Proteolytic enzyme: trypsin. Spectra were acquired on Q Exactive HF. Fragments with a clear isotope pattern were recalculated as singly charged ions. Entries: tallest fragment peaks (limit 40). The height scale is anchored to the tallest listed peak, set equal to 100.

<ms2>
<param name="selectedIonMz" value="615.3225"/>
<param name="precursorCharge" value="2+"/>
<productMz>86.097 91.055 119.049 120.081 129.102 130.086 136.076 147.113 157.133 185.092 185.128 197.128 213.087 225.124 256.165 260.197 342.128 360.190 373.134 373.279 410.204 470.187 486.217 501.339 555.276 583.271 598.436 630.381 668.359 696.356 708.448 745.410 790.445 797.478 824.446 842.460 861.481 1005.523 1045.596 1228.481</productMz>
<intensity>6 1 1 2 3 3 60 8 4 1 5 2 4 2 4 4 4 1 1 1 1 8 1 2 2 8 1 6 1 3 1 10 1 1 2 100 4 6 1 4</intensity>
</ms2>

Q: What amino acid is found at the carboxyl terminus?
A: Lysine, written K.

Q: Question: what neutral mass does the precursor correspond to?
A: Subtract 1.00728 from the m/z and multiply the result by 2: 1228.630 Da.

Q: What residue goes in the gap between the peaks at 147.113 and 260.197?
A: Peak-to-peak difference 113.084; matches leucine or isoleucine (L/I), residue mass 113.084.

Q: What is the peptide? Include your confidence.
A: (pyro)-QLYPDEQILK 99%

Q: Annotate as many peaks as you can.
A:
  147.113 y1
  260.197 y2
  373.279 y3
  501.339 y4
  630.381 y5
  745.410 y6
  842.460 y7
  1005.523 y8
  225.124 b2
  129.102 y1-18
  130.086 y1-17
  824.446 y7-18
  197.128 a2
  360.190 a3
  185.092 internal PD-28
  213.087 internal PD
  342.128 internal PDE
  373.134 internal DEQ
  470.187 internal PDEQ
  486.217 internal DEQI
  583.271 internal PDEQI
  696.356 internal PDEQIL
  86.097 Imm-L/I
  136.076 Imm-Y

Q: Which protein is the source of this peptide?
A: Eukaryotic translation initiation factor 3 subunit E (TIF3E1, Q9C5Z3), residues 34 to 43.

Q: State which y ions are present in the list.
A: y1, y2, y3, y4, y5, y6, y7 and y8.

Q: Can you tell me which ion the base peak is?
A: m/z 842.460 = y7; the last 7 residues (PDEQILK), charge 1+.